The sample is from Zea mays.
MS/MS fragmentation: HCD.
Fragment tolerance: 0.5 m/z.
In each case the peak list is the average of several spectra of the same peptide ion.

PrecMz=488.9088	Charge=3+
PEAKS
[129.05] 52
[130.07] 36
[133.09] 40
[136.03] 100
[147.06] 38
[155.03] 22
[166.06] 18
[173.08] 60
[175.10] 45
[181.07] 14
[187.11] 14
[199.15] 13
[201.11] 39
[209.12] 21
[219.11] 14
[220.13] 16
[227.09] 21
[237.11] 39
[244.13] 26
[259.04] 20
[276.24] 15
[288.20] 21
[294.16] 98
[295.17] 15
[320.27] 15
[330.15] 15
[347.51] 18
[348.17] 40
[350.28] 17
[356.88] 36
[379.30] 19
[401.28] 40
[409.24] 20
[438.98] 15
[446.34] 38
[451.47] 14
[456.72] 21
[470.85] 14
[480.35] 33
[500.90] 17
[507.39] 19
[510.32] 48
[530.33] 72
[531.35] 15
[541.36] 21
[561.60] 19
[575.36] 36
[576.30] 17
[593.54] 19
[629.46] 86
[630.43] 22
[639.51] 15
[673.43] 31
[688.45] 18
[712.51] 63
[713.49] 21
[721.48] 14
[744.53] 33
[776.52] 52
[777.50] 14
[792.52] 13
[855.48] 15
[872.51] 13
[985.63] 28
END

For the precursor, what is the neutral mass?
The m/z less the proton mass (1.00728), all multiplied by 3, is 1463.705 Da.

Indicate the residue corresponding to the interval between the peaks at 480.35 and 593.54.
The difference is 113.19, which corresponds to leucine or isoleucine (L/I), residue mass 113.08.

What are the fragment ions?
- Y immonium, 136.03
- y1, 147.06
- b2-NH3, 227.09
- b2, 244.13
- y2-H2O, 276.24
- y2, 294.16
- y3, 409.24
- b4, 480.35
- y4, 510.32
- b5-H2O, 575.36
- b5-H2O M+1, 576.30
- b5, 593.54
- y5, 673.43
- b6, 721.48
- y6, 744.53
- b7, 792.52
- y7, 872.51
- y8, 985.63

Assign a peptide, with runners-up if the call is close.
* DQVHLQAYTDFK (99%)